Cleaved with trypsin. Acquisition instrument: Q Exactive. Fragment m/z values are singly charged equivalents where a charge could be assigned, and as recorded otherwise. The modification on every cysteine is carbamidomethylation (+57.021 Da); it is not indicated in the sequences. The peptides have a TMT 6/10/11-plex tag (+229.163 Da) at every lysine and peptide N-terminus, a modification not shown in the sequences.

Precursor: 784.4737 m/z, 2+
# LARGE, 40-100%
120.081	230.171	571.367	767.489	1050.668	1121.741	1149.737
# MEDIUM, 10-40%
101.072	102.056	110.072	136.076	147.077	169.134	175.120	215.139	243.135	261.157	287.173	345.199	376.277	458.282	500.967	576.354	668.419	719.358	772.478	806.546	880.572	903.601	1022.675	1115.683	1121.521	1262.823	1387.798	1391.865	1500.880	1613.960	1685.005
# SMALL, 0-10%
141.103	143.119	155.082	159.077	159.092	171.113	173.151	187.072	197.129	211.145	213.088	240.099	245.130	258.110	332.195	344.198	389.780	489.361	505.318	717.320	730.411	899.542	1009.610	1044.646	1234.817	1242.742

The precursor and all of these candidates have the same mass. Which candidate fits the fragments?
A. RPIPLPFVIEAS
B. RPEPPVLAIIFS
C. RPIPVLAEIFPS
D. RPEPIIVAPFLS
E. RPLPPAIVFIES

Answer: A
How many b and y ions does each candidate match? 6 for A, 0 for B, 0 for C, 0 for D and 0 for E.

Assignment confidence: fairly high, 95%
Ions assigned: 102.06 = immonium E, 120.08 = immonium F, 159.08 = y2-H2O, 230.17 = tag ion, 344.20 = internal-PFV, 806.55 = b5, 903.60 = b6, 1022.68 = a7, 1050.67 = b7, 1121.74 = a8, 1149.74 = b8, 1262.82 = b9, 1391.87 = b10